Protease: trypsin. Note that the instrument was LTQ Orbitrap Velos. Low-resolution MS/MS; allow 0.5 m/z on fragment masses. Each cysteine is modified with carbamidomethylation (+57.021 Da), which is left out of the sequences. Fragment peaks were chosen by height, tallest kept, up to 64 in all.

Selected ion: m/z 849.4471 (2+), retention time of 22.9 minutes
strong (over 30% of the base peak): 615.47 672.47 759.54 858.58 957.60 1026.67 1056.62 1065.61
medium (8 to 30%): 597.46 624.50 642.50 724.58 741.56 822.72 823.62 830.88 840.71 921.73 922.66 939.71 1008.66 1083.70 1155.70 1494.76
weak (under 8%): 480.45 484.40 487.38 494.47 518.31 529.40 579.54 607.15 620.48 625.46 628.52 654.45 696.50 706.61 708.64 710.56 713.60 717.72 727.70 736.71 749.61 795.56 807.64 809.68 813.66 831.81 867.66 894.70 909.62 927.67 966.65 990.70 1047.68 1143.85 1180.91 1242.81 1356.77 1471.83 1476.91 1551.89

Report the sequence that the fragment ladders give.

Precursor at m/z 849.4471 and 2+, hence neutral mass 1696.880 Da.

In the y series, reading runs from the C-terminus and begins at water plus a proton (19.018):
y(n) 518.31: +499.29 = an unresolved gap
y(n) 615.47: +97.16 = P
y(n) 672.47: +57.00 = G
y(n) 759.54: +87.07 = S
y(n) 858.58: +99.04 = V
y(n) 957.60: +99.02 = V
y(n) 1056.62: +99.02 = V
y(n) 1155.70: +99.08 = V
y(n) 1242.81: +87.11 = S
y(n) 1356.77: +113.96 = N
y(n) 1471.83: +115.06 = D
From the last y ion up to MH+: 226.06 = a gap, perhaps E + P, or L/I + L/I

b ladder, read from the N-terminal end, beginning with a proton (1.007):
b(n) 642.50: +641.49 = an unresolved gap
b(n) 741.56: +99.06 = V
b(n) 939.71: +198.15 = a gap, perhaps P + T, or V + V
b(n) 1026.67: +86.96 = S
b(n) 1083.70: +57.03 = G
b(n) 1180.91: +97.21 = P
b(n) 1494.76: +313.85 = a gap, perhaps K/Q + W
b(n) 1551.89: +57.13 = G
MH+ less water exceeds the last b ion by 127.99, corresponding to K/Q

Combined: {226.06}DNSVVVVSGP{313.85}G(K/Q). These steps give only the mass of each gap.

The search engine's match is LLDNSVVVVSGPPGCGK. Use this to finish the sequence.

- LL: calculated 226.168, observed 226.06
- PGC[+57.0215]: calculated 314.105, observed 313.85
Peptide mass: 1696.882 Da (calculated).

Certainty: 99%
Peaks accounted for:
ion	m/z
y5	518.31
y6-H2O	597.46
y6	615.47
b6-H2O	624.50
b6	642.50
y7-H2O	654.45
y7	672.47
a7	713.60
b7-NH3	724.58
b7	741.56
y8	759.54
b8-H2O	822.72
b8-NH3	823.62
y9	858.58
b9-H2O	921.73
b9	939.71
y10	957.60
b10-H2O	1008.66
b10	1026.67
y11	1056.62
b11	1083.70
y12	1155.70
b12	1180.91
y13	1242.81
y14	1356.77
y15	1471.83
b15-H2O	1476.91
b15	1494.76
b16	1551.89